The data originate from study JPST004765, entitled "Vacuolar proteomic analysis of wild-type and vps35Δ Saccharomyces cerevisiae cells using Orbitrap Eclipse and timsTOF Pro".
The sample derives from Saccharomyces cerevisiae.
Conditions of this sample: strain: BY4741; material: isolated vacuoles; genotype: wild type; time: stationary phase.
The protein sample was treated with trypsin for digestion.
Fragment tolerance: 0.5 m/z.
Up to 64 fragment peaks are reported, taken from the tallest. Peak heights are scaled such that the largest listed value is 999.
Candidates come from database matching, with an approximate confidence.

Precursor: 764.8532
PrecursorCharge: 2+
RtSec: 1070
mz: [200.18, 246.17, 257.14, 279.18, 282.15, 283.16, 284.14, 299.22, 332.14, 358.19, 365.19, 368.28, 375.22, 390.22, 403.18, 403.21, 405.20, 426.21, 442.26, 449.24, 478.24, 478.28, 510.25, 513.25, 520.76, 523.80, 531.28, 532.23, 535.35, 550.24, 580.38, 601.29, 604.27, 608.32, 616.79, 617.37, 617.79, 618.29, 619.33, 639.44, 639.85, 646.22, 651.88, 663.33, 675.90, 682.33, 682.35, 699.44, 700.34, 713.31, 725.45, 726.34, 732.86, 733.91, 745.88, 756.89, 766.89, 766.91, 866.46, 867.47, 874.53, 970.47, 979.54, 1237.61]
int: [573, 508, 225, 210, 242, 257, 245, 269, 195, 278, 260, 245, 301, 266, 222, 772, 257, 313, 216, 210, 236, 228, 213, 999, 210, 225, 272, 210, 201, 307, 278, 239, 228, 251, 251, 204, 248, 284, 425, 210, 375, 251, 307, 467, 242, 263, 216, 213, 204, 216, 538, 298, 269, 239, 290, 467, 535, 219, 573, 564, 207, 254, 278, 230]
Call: C(cam)LEM(ox)LESDQIFK
Reliability: 0.90
Mods: carbamidomethylation on C1 and oxidation on M4; Elemental formula: C65H105N15O23S2; Backbone bonds with an ion: 4 of 11; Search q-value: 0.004; From protein: Regulator of V-ATPase in vacuolar membrane protein 2 (RAV2, Q03956); Taxon: Saccharomyces cerevisiae; Observed mass: 1527.692 Da; Residues whose order the peaks leave open: C1-E3, E6-D8, Q9-K12
Peak annotations: 403.21 [b3] | 866.46 [y7] | 246.17 [a2] | 663.33 [b5] | 550.24 [b4] | 375.22 [a3] | 979.54 [y8] | 1237.61 [y10-H2O] | 535.35 [y4]